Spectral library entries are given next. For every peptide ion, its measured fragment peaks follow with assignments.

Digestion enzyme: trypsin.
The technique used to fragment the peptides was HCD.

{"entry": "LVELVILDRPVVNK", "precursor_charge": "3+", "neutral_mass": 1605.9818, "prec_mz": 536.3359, "mz": [120.0812,129.1025,130.0863,132.0811,136.0759,147.1128,175.1190,185.1651,197.1286,201.1233,213.1602,215.1396,229.1186,235.1081,239.0950,240.0956,241.0933,243.1335,244.1662,261.1549,283.1445,288.2034,299.0624,311.1395,342.2031,517.2752,527.3282,576.8591,602.2913,630.3567,697.9213,712.4457,761.3975,793.4933,827.4735,908.4632,940.5581,1053.6431,1135.6909,1152.7157], "rel_int": [59,22,11,7,100,18,23,77,11,12,34,29,11,12,8,10,8,32,20,15,78,62,23,30,28,14,13,10,10,32,14,8,76,7,12,15,23,27,7,12], "assignment": ["","y1-H2O","y1-NH3","","","y1","","a2","","","b2","","","","","","","","","y2","","","","","b3","","y9(2+)","y10(2+)","","","y12(2+)","y6","","","y7","","y8","y9","y10-NH3","y10"]}
Certainty: confident, 99%

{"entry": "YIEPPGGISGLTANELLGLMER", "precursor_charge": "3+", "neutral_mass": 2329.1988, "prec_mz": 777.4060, "mz": [175.1193,244.0932,249.1599,277.1551,281.1130,287.1359,304.1616,333.1777,394.2445,404.2136,406.1973,422.2413,435.2006,547.7797,548.2844,567.2764,580.3853,605.3083,680.3652,714.3455,718.3916,762.4131,827.4315,831.4747,850.5183,914.4595,960.5219,963.0157,964.0043,971.4946,1057.5380,1074.5568,1084.5685,1094.5310,1095.5588,1145.5991,1199.5500,1246.6530,1256.6494,1401.6324], "rel_int": [23,13,60,35,9,11,10,8,10,10,17,11,18,16,20,20,8,100,14,10,73,12,12,34,15,8,16,13,8,11,9,27,12,16,10,15,9,12,9,10], "assignment": ["y1","internal-NE","a2","b2","","y2-NH3","y2","","","","b3","internal-PPGGI","y3","","y4","","","y5","y12(2+)","b7","y6","","b8","y7","","b9","y8","y19(2+)","","b10","y9-NH3","y9","b11","","","y10","","y11","b13",""]}
Certainty: confident, 99%

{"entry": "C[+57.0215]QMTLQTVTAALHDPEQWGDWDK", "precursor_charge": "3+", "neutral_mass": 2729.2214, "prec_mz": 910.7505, "mz": [198.0876,253.0936,262.1401,271.0864,272.0700,289.0969,343.1983,420.1372,426.2350,448.2198,486.1477,503.1739,504.1637,521.1853,563.2462,609.3004,616.2579,620.2679,706.7966,806.3463,884.8981,905.4131,934.4240,984.9587,1039.9882,1040.4801,1048.9967,1049.4894,1105.5322,1156.0555,1160.5010,1221.5789,1275.5286,1282.6537,1412.5891,1525.6702,1526.6760,1596.7169,1667.7485,1768.7964], "rel_int": [12,11,13,8,22,100,10,29,8,25,9,15,9,12,9,9,7,25,9,20,9,8,16,15,7,17,11,18,15,16,86,16,29,7,35,13,14,15,8,16], "assignment": ["","internal-HD","y2","b2-H2O","b2-NH3","b2","internal-TLQ","b3","","y3","","b4-H2O","b4-NH3","b4","y4","","b5-H2O","y5","y11(2+)","y6","y15(2+)","","","y17(2+)","y18-H2O(2+)","y18-NH3(2+)","y18(2+)","y18(2+) 13C","y19(2+)","y20(2+)","y9","y21(2+)","y10","","y11","y12","y12 13C","y13","y14","y15"]}
Certainty: confident, 99%